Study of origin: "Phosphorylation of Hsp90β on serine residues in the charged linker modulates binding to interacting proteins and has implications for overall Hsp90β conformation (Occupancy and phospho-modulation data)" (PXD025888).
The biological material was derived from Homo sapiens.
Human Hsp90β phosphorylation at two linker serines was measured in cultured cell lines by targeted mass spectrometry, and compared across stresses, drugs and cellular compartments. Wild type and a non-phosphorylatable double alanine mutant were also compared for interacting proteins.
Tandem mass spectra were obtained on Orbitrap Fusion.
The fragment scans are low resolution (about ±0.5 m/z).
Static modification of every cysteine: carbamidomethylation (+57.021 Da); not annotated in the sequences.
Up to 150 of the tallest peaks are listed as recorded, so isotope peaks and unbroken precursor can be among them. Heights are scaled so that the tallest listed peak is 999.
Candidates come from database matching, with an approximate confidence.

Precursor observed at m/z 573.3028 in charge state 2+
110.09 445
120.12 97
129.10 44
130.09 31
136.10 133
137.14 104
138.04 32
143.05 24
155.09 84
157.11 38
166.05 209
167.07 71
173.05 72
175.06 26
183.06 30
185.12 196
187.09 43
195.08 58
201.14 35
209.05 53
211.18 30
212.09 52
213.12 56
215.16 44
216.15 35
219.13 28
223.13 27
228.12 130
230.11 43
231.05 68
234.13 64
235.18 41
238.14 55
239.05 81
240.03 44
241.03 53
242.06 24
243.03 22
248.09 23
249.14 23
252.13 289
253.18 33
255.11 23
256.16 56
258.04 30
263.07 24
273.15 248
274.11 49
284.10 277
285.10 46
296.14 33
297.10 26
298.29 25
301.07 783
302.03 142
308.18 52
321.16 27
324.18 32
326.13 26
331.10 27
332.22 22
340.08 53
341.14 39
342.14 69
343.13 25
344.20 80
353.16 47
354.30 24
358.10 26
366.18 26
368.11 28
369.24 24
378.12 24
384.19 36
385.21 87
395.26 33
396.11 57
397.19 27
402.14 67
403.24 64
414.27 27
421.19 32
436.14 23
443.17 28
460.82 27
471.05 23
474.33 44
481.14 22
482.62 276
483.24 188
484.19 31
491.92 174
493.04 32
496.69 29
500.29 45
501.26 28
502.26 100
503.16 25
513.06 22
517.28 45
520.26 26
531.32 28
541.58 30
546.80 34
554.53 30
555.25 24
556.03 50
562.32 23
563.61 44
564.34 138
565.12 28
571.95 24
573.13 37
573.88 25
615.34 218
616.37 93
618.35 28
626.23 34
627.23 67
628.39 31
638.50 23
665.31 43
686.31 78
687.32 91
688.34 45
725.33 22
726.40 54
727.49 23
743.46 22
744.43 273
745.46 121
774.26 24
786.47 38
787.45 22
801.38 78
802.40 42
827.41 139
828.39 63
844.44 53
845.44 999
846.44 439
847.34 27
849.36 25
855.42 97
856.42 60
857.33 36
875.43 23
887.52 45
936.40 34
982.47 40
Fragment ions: 185.12 is y1, 256.16 is y2, 502.26 is y4, 252.13 is y4++, 615.34 is y5, 744.43 is y6, 845.44 is y7, 982.47 is y8, 491.92 is y8++, 301.07 is b2, 402.14 is b3, 239.05 is y2-NH3, 385.21 is y3-H2O, 827.41 is y7-H2O, 284.10 is b2-NH3, 626.23 is b5-H2O, 725.33 is b6-H2O, 273.15 is a2, 564.34 is p-H2O++, 110.09 is immonium H, 120.12 is immonium F, 616.37 is y5 isotope, 745.46 is y6 isotope, 846.44 is y7 isotope
Leading candidate: YHTEIVFAR[+10.0083] (confident, 99%)
Mods: a heavy SILAC label on R9 | Elemental formula: C47[13C]6H78N10[15N]4O14 | Precursor error: +0.5 ppm | Matched intensity: 48% | Protein match: Sodium/potassium-transporting ATPase subunit alpha-1 (ATP1A1, P05023) | Residues: 684-692